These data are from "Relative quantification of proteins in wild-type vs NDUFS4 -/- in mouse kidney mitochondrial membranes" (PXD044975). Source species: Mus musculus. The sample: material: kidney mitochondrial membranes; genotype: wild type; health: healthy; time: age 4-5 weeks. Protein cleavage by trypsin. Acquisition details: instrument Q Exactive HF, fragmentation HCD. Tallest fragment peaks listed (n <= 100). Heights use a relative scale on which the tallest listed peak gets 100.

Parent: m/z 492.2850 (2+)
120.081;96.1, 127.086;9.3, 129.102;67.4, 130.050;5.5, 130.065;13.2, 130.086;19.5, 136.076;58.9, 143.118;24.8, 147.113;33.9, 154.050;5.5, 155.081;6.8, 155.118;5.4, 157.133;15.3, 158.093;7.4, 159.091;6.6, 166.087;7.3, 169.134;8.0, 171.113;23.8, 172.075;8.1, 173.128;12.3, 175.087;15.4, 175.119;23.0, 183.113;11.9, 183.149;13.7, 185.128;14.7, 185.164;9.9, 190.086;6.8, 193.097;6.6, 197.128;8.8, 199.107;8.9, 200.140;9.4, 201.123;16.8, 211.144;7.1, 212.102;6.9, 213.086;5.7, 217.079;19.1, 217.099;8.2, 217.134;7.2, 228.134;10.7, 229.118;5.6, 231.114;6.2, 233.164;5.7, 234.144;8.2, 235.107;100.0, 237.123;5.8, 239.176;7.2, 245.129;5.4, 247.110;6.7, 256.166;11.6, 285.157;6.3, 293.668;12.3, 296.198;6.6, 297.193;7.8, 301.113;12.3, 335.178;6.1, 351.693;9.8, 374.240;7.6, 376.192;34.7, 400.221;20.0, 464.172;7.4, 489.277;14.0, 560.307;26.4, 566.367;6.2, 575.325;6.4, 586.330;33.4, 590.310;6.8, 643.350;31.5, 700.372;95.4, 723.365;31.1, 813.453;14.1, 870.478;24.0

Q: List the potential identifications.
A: LGLGGPIGSGR (confidence 0.99)

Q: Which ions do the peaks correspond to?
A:
700.372  y8
376.192  y4
586.330  y6
643.350  y7
143.118  a2
870.478  y10
171.113  b2
175.119  y1
813.453  y9
489.277  y5
293.668  y6 2+
228.134  internal GLG
158.093  y1-NH3
212.102  internal GGP
285.157  y6-NH3 2+

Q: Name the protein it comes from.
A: Epimerase family protein SDR39U1 (Sdr39u1, Q5M8N4), residues 177 to 187.

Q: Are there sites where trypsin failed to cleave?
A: None.

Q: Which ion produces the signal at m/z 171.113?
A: The identity of the m/z 171.113 peak is b2: the first 2 residues (LG), charge 1+.

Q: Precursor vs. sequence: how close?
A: Since the calculated m/z is 492.2853, the error works out to -0.5 ppm.